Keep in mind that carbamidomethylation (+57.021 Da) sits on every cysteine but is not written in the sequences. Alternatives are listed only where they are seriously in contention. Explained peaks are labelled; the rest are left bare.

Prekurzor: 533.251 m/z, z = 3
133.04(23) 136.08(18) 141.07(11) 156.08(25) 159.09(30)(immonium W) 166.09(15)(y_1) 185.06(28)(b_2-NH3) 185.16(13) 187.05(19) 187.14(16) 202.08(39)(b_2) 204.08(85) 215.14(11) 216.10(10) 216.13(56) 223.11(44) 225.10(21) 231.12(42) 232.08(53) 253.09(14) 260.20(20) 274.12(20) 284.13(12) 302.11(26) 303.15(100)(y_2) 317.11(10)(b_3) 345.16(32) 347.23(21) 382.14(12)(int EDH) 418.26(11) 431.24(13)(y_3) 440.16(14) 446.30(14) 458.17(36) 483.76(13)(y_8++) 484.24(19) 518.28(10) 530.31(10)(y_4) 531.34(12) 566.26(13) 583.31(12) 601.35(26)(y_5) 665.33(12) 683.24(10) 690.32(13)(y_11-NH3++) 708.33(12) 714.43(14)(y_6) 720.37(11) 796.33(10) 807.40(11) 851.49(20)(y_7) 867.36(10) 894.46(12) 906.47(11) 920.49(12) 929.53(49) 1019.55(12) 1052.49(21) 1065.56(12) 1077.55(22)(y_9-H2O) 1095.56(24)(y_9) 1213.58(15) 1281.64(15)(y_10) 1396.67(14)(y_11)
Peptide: SNDWEDHLAVKHF
Reliability: very strong, 99%
Other possibilities: n/a
Modified residues: none | Theoretical neutral mass: 1596.7321 Da | Intensity explained: 30% | Bonds covered: 11 of 12 | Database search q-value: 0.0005 | Organism: Caenorhabditis elegans | Order not fixed by the main ion series: S1-N2

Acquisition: The sample originates from Caenorhabditis elegans. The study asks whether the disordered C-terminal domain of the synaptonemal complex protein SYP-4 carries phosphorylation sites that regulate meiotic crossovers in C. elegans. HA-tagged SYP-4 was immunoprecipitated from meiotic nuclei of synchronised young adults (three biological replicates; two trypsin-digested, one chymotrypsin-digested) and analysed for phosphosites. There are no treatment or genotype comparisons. Sample conditions: strain: syp-4::ha(ie29); gfp::cosa-1(meIs8); genotype: HA-tagged SYP-4, GFP-tagged COSA-1; material: meiotic nuclei from germline; time: young adult (48 hours after L1); medium: peptone-enriched nematode growth medium with E. coli OP50; treatment: bait: anti-HA antibody (SYP-4::HA); extract: anti-HA immunoprecipitation, in-gel digestion. The protease used was chymotrypsin.